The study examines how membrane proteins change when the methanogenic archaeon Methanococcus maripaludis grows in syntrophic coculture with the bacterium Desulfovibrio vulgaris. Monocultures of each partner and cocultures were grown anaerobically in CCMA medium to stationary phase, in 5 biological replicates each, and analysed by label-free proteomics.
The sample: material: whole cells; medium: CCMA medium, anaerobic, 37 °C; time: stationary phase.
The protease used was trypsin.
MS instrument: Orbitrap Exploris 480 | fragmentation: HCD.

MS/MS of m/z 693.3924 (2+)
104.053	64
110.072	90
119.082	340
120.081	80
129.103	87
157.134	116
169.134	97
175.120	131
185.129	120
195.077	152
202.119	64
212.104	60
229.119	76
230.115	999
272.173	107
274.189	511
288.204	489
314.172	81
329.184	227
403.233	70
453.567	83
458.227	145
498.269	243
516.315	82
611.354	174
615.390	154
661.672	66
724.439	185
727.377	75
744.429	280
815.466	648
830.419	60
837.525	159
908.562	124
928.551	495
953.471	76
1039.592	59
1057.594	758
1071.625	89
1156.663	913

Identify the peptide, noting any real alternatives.
TQVELAEVLDIR
Assignment confidence: 0.99

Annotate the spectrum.
175.120: y1, 288.204: y2, 403.233: y3, 516.315: y4, 615.390: y5, 744.429: y6, 815.466: y7, 928.551: y8, 1057.594: y9, 1156.663: y10, 230.115: b2, 329.184: b3, 458.227: b4, 1039.592: y9-H2O, 212.104: b2-H2O, 202.119: a2, 157.134: int(LA-CO), 185.129: int(LA), 229.119: int(VE), 314.172: int(ELA)

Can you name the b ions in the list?
b2, b3 and b4.